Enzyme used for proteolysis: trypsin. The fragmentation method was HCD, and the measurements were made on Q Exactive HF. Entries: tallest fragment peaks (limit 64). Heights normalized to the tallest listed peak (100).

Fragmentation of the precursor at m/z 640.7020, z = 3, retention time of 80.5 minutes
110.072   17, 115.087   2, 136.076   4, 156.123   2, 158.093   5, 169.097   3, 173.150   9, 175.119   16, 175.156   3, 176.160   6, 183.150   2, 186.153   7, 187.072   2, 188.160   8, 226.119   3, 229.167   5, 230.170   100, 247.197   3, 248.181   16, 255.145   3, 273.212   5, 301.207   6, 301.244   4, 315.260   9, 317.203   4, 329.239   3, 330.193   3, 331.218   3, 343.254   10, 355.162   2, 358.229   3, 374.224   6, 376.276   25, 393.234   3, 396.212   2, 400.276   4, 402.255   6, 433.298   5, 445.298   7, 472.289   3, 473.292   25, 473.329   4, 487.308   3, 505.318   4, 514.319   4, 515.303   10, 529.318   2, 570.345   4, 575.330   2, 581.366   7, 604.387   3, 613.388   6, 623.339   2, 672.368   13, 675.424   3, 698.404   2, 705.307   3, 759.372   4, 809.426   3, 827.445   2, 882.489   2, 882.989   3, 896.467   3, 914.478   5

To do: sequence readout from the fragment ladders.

For the precursor at m/z 640.7020 in charge state 3+, the neutral mass is 1919.084 Da.

y ions, from the C-terminus, starting at water plus a proton (19.018):
y1 376.276: +357.258 = K(+229.16)
y2 505.318: +129.042 = E
y3 604.387: +99.069 = V
y4 675.424: +71.037 = A
End of the y ladder to MH+: 1244.67 = residues not identified by this step

With a proton (1.007) as the starting point, the b ladder from the N-terminus reads:
b1 343.254: +342.247 = L/I with the terminal +229.16
b2 400.276: +57.022 = G
b3 515.303: +115.027 = D
b5 759.372: +244.069 = a gap that fits D + E, or M(+15.99) + P (order open)

The complement of y 675.424 lies 486.30 from b 759.372: a gap that fits E + K(+229.16) (order open)

Together the steps give (+229.16)-LGD<244.069><486.30>AVEK(+229.16), with each open stretch written as its mass. Any L could be I.

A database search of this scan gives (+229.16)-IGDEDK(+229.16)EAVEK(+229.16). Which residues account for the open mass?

ED accounts for the 244.069 gap (calc. 244.070).
K(+229.16)E accounts for the 486.30 gap (calc. 486.300).
The whole peptide comes to 1919.082 Da, against 1919.084 measured.

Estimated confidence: very high, 99%
Marked peaks: 230.170 [intact tag], 315.260 [a1], 343.254 [b1], 376.276 [y1], 400.276 [b2], 487.308 [a3], 505.318 [y2], 515.303 [b3], 581.366 [y6²⁺], 604.387 [y3], 623.339 [b7²⁺], 675.424 [y4], 759.372 [b5]